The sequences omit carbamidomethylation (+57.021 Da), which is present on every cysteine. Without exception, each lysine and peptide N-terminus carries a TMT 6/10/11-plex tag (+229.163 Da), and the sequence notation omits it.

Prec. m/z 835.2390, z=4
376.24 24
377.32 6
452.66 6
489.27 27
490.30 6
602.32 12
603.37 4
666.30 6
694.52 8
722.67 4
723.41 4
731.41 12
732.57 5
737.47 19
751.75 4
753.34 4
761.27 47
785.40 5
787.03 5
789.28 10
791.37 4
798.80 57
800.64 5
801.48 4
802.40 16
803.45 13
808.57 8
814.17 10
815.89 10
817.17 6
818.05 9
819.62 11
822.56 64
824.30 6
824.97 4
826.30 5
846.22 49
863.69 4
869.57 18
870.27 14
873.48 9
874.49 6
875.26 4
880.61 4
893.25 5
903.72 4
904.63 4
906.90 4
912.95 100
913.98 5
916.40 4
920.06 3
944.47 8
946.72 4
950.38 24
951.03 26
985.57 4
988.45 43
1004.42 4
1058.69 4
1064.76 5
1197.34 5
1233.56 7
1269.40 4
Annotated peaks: 376.24 y1 +K | 489.27 y2 +L | 602.32 y3 +L | 731.41 y4 +E | 802.40 y5 +A | 873.48 y6 +A | 944.47 y7 +A | 789.28 b3 +SKD | 452.66 b4²⁺ +D | 666.30 b8²⁺ | 815.89 b12²⁺ | 798.80 b19³⁺ | 869.57 b22³⁺ +AAA | 950.38 b24³⁺ +EL | 785.40 y5-NH3 | 377.32 y1+i | 490.30 y2+i | 603.37 y3+i | 732.57 y4+i | 874.49 y6+i
Ranking: {"SKDDQVTVIGAGVTLHEALAAAELLK as its M+1 isotope": "85%"}
Mods: only the fixed ones
Molecular formula: C140[13C]12H257N34[15N]3O45
Monoisotopic mass: 3335.9273 Da
Explained intensity: 33%

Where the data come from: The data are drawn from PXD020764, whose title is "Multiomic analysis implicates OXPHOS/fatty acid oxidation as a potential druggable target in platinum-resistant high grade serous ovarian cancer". Sample from Homo sapiens. Paired high grade serous ovarian cancer cell lines taken from three patients before and after acquiring platinum resistance were treated with carboplatin (8 and 24 hours) or vehicle, in biological triplicate, and profiled by multiomics to find pathways linked to resistance. These runs are the acetylome of the cell lines, multiplexed as six TMT-10plex groups, each with a pooled bridge channel. Sample details: material: cells; health: high grade serous ovarian cancer; extract: acetyl-lysine peptide enrichment (acetylome); multiplexed conditions: cell line pairs (platinum-sensitive and resistant), carboplatin 8 h, 24 h or vehicle, plus bridge channel. Peptides were generated by digestion with trypsin. The fragmentation method was CID, and the measurements were made on Orbitrap Fusion. Expect fragment mass errors of up to 0.5 m/z.